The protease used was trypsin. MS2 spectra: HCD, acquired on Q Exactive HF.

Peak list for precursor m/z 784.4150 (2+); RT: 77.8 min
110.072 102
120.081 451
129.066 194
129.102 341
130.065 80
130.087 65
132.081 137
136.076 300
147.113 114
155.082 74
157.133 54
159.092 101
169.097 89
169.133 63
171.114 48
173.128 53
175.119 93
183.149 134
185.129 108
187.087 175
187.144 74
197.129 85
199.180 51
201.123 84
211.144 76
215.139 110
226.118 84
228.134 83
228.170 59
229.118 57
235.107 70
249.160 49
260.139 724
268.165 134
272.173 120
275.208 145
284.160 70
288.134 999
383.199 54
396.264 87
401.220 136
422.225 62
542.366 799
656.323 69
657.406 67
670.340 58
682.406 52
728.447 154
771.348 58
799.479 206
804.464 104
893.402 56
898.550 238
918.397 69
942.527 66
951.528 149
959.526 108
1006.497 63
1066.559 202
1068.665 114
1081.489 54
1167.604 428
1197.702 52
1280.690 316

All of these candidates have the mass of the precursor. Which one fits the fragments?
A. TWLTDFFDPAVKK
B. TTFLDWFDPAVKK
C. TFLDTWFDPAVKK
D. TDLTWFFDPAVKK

A, that is, TWLTDFFDPAVKK. Number of matched b and y ions: 10 for A, 5 for B, 5 for C and 6 for D.

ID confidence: 99%
Assignments:
ion	m/z
y_1	147.113
y_2	275.208
y_5	542.366
y_7	804.464
y_8	951.528
y_9	1066.559
y_10	1167.604
y_11	1280.690
b_2	288.134
b_3	401.220
y_1-H2O	129.102
y_1-NH3	130.087
a_2	260.139
internal-PA	169.097
internal-AV	171.114
internal-LT-CO	187.144
internal-LT-H2O	197.129
internal-LT	215.139
internal-VK	228.170
internal-PAV	268.165
internal-PAVK	396.264
F immonium	120.081
W immonium	159.092